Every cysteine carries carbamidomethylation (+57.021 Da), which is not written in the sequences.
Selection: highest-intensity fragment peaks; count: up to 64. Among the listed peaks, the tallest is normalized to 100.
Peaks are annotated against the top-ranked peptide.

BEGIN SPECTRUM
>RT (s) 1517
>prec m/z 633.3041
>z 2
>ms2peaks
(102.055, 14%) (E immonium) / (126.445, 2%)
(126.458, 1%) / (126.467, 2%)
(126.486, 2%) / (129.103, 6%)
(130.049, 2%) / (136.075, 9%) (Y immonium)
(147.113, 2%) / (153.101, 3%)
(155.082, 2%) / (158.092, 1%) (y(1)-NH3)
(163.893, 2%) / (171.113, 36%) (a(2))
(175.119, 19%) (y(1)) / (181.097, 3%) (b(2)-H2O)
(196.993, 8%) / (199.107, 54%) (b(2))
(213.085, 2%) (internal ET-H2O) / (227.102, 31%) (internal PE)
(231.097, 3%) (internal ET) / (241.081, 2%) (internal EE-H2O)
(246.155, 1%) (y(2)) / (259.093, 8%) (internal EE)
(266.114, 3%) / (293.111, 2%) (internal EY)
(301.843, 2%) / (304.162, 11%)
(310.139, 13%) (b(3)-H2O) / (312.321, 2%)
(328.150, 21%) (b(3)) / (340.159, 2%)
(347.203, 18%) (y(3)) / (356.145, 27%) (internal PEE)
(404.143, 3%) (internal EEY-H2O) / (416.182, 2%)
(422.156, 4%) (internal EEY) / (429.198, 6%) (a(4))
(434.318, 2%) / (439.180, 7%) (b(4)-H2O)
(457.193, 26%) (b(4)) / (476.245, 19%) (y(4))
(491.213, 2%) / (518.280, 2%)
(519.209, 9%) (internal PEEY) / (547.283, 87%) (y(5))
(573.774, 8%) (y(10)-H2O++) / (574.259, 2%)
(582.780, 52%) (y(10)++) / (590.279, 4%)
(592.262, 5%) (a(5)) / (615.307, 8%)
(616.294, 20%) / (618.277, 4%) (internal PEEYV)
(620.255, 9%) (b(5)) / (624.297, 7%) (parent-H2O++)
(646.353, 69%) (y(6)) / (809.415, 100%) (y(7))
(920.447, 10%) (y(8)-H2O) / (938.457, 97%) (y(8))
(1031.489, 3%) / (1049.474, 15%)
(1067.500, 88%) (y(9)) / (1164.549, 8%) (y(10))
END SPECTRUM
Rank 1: TPEEYVAETAR (prob. 0.99)
PTMs: none
Chemical formula: C54H84N14O21
From protein: Maf-like protein (SMACR_02861, A0A8S8ZX43)
Residues: 89-99
Precursor neutral mass: 1264.594 Da
Specificity: one end was not made by the enzyme

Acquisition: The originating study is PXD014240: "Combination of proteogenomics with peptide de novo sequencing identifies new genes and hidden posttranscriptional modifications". Origin (species): Sordaria macrospora. Sample conditions: strain: R19027 (wild type); genotype: wild type; genome: PRJNA391581; material: mycelium; time: 7 days; medium: BMM liquid medium; method: trypsin digestion, pH 8. Proteins were cut into peptides with trypsin.